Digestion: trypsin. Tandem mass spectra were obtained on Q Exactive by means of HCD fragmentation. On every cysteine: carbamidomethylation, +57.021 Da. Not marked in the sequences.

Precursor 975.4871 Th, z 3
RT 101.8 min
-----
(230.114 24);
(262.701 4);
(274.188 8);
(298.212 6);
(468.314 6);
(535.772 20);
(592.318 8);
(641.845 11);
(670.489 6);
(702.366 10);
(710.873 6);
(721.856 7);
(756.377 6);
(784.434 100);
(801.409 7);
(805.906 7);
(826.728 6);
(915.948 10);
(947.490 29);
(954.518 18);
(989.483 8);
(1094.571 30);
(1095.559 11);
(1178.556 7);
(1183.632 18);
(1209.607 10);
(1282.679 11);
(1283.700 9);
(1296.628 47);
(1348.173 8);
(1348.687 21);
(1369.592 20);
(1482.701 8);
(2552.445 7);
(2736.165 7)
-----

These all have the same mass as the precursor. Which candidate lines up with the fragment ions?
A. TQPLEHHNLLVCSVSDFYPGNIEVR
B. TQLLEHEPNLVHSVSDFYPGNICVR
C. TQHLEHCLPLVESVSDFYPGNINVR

Which one? A, TQPLEHHNLLVCSVSDFYPGNIEVR.

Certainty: almost certain
Interpreted peaks:
y_2: 274.188
y_7: 784.434
y_8: 947.490
y_9: 1094.571
y_10: 1209.607
y_11: 1296.628
y_13: 1482.701
y_20++: 1178.556
y_23++: 1348.173
b_2: 230.114
b_9++: 535.772
b_10: 1183.632
b_10++: 592.318
b_11: 1282.679
b_11++: 641.845
b_12++: 721.856
b_16++: 915.948
b_17++: 989.483
b_13-H2O++: 756.377
b_14-H2O++: 805.906